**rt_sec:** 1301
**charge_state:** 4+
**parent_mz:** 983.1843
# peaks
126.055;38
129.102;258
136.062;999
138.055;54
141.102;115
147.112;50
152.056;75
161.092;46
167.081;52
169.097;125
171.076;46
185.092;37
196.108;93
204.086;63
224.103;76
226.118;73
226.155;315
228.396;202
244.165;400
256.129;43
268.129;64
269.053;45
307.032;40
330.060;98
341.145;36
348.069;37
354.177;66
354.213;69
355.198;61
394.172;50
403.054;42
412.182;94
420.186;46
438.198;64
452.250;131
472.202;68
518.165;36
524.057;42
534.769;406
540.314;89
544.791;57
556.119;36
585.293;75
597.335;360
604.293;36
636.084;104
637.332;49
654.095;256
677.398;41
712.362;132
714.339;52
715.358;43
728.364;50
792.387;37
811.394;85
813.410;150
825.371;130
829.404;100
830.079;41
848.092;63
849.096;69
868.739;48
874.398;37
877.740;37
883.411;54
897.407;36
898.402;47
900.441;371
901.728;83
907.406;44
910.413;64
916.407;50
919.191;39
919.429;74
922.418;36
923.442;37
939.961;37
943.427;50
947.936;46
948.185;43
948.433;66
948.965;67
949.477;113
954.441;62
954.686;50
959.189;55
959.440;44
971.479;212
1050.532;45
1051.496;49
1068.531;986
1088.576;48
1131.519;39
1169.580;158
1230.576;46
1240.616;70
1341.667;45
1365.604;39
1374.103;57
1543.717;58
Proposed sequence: TS[Phospho]PSTPKPPEKPS[Phospho]SSPS[Phospho]TPQKSDTATPASTDGPAQPK (confidence 0.60) or T[Phospho]SPSTPKPPEKPSSS[Phospho]PS[Phospho]TPQKSDTATPASTDGPAQPK (confidence 0.10) or another sequence or form (confidence 0.30)
Too few site-determining ions to place the modification firmly.
Measured neutral mass: 3928.708 Da
Ion assignments (top candidate):
y1 147.112
y2 244.165
y5 540.314
y6 597.335
y7 712.362
y8 813.410
y9 900.441
y10 971.479
y11 1068.531
y11++ 534.769
y12 1169.580
y12++ 585.293
y13 1240.616
y14 1341.667
y16 1543.717
y19++ 948.965
y22++ 1131.519
b2 269.053
b11 1230.576
y1-H2O 129.102
y2-H2O 226.155
y3-H2O 354.213
y3-NH3 355.198
y9-NH3 883.411
y11-NH3 1051.496
y19-H2O++ 939.961
b2-H3PO4 171.076
b3-H3PO4 268.129
int. PA-CO 141.102
int. PS-H2O 167.081
int. PA 169.097
int. PS 185.092
int. PQ 226.118
int. PAS 256.129
int. DGPA 341.145
int. GPAQ 354.177
int. KPPE 452.250
int. PASTD 472.202
int. PKPPEK 677.398

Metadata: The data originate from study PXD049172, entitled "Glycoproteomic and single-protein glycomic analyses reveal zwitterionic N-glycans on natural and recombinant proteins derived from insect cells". Species listed for the study: Spodoptera frugiperda and Trichoplusia ni. Digest: trypsin. Mass spectrometer: Orbitrap Exploris 480.